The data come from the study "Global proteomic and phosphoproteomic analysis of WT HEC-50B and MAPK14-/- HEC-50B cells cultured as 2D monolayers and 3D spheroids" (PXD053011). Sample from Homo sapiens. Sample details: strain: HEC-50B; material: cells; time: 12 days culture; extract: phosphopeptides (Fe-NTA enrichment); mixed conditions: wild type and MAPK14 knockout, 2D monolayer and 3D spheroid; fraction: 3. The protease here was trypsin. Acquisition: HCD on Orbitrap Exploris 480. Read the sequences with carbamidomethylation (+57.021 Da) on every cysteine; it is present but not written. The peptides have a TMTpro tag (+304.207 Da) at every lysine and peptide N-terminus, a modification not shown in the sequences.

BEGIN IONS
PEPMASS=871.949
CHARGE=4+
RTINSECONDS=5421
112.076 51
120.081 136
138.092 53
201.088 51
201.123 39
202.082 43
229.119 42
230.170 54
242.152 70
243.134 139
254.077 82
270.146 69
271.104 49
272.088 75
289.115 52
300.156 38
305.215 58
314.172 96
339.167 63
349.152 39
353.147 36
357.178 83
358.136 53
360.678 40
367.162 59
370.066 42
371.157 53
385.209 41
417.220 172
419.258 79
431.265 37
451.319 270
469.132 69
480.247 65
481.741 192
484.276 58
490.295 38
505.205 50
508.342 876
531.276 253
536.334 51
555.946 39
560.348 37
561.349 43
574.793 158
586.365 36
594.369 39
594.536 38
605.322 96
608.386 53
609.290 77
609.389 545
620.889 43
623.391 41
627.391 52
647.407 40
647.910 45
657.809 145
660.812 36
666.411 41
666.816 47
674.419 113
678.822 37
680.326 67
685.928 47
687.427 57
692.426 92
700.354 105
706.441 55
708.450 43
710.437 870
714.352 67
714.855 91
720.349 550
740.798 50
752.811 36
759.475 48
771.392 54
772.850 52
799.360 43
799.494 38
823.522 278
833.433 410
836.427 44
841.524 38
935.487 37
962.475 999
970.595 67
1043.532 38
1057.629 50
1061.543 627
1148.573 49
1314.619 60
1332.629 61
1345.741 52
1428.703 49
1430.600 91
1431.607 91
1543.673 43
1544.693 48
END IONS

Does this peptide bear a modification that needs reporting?
Yes. Reportable: phosphorylation on S9.

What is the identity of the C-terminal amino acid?
Lysine, written K.

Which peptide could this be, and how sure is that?
#1 NADDLEVSS[Phospho]DIIEAVAISSNSFITTGK | 0.98

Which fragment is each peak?
ion	m/z
immonium F	120.081
int EA	201.088
int IS	201.123
int SN	202.082
int DL	229.119
int AVA	242.152
int LE	243.134
int SSN-H2O	271.104
int SSN	289.115
int EAV	300.156
cleaved tag	305.215
int IEA	314.172
int NSF	349.152
int SS[Phospho]D	370.066
b_1	419.258
y_1	451.319
int VSS[Phospho]D	469.132
b_2	490.295
y_2	508.342
b_3	605.322
y_3	609.389
y_4-H2O	692.426
y_4	710.437
b_4	720.349
y_5	823.522
b_5	833.433
b_6	962.475
y_6	970.595
b_7-H2O	1043.532
y_7	1057.629
b_7	1061.543
b_8	1148.573
b_10-H3PO4	1332.629
b_10	1430.600
b_10+i	1431.607
b_11	1543.673

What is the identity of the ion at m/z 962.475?
The peak at m/z 962.475 is assigned to b_6, which represents the first 6 residues (NADDLE), charge 1+.